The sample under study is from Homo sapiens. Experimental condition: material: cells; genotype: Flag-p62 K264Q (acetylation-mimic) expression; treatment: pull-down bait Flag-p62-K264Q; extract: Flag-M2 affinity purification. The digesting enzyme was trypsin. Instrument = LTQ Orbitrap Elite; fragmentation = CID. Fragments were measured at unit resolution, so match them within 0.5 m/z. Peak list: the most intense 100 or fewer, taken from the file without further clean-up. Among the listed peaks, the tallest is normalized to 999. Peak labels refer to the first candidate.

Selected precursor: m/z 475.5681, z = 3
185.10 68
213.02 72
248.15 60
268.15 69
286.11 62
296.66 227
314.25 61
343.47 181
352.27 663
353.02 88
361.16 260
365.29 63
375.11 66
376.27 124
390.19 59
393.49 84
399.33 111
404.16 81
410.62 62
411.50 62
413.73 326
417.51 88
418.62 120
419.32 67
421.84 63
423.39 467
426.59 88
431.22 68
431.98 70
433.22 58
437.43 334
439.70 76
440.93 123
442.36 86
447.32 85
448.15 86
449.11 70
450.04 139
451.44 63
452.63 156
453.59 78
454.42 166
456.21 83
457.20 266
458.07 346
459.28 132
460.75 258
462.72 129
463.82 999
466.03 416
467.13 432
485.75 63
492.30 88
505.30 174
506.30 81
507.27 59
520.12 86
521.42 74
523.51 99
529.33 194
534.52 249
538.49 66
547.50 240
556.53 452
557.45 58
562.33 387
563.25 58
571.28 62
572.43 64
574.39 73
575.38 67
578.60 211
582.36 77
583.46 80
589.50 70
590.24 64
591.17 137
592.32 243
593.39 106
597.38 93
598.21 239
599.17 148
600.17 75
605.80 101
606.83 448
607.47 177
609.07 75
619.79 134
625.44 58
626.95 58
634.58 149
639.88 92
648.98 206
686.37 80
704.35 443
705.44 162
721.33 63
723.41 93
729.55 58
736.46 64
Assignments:
  248.15 y2
  314.25 b3
  361.16 y6^2
  376.27 y3
  418.62 y7^2
  423.39 y11^3
  442.36 b4
  460.75 b8^2
  492.30 y8^2
  505.30 y4
  556.53 y9^2
  592.32 y5
  593.39 y5 isotope
  605.80 y10^2
  634.58 y11^2
  639.88 b11^2
  704.35 b6
  705.44 b6 isotope
  721.33 y6
Putative peptide: (+27.99)-EGVKFDESEKTK 85%
Modified residues: formylation on the N-terminus
Molecular formula: C61H97N15O24
Theoretical neutral mass: 1423.6831 Da
Precursor error: -0.4 ppm
Cleavages seen: 11 of 11
Protein: Endoplasmin (HSP90B1, P14625)
Protein positions: 594-605
Taxon: Homo sapiens